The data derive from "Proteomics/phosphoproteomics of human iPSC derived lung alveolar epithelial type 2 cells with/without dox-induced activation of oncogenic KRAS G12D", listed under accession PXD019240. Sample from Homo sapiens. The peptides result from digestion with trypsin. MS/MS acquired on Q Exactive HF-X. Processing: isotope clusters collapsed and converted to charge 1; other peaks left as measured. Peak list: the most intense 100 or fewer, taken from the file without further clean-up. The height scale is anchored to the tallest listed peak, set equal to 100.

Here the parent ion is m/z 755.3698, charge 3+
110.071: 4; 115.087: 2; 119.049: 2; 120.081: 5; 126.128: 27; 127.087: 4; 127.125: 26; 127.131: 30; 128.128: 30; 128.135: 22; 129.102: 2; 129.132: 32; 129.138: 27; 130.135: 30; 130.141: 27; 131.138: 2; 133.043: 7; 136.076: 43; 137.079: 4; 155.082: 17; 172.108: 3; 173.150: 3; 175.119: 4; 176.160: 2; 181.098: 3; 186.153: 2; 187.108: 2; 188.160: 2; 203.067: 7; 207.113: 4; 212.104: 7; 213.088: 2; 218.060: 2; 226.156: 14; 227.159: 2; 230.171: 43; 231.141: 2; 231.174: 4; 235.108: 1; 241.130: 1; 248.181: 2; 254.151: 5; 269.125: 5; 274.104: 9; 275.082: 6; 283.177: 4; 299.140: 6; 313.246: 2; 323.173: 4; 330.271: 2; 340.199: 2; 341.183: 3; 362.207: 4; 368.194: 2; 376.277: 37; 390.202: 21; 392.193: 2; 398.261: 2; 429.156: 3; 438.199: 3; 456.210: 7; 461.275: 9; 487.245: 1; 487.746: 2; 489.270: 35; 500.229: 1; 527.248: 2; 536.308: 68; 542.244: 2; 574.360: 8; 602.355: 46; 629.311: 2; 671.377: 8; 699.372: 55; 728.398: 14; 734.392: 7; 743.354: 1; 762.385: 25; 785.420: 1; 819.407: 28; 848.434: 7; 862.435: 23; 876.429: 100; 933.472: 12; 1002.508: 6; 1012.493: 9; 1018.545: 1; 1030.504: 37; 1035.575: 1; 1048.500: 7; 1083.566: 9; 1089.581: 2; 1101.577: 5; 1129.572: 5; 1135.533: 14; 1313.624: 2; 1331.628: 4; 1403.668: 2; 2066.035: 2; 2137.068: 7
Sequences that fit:
  [+229.1629]-C[+57.0215]VIC[+57.0215]GGPGVSDAYYC[+57.0215]K[+229.1629]	99%
Modifications: a TMT 6/10/11-plex tag on the N-terminus, carbamidomethylation on C1, carbamidomethylation on C4, carbamidomethylation on C15 and a TMT 6/10/11-plex tag on K16
Molecular formula: C92[13C]8H156N22[15N]2O29S3
Share of listed intensity explained: 88%
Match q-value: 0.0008
Protein's organism: Homo sapiens
Precursor neutral mass: 2263.088 Da
Order not fixed by the main ion series: P7-G8
Interpreted peaks: [(876.429, "b6"), (536.308, "y2"), (699.372, "y3"), (602.355, "b3"), (230.171, "whole tag"), (136.076, "Y immonium"), (376.277, "y1"), (1030.504, "b8"), (489.270, "b2"), (129.132, "reporter"), (127.131, "reporter"), (128.128, "reporter"), (130.135, "reporter"), (819.407, "b5"), (129.138, "reporter"), (130.141, "reporter"), (126.128, "reporter"), (127.125, "reporter"), (762.385, "b4"), (862.435, "y4"), (128.135, "reporter"), (390.202, "b1"), (155.082, "int GP"), (1135.533, "y7"), (933.472, "y5"), (461.275, "a2"), (1012.493, "b8-H2O"), (274.104, "int SDA"), (574.360, "a3"), (212.104, "int GGP"), (1048.500, "y6"), (848.434, "a6"), (456.210, "int PGVSD"), (734.392, "a4"), (133.043, "C(cam) immonium"), (203.067, "int SD"), (275.082, "int C[+57.0215]GG"), (1002.508, "a8"), (1101.577, "a9"), (269.125, "int GGPG"), (1129.572, "b9"), (254.151, "int PGV"), (127.087, "int GP-CO"), (1331.628, "b11"), (137.079, "Y immonium 13C"), (207.113, "int AY-CO"), (231.174, "whole tag 13C"), (362.207, "a1"), (341.183, "int PGVS"), (1313.624, "b11-H2O"), (527.248, "int PGVSDA"), (187.108, "int VS"), (218.060, "int C[+57.0215]G"), (131.138, "reporter"), (235.108, "int AY"), (743.354, "y12-NH3++")]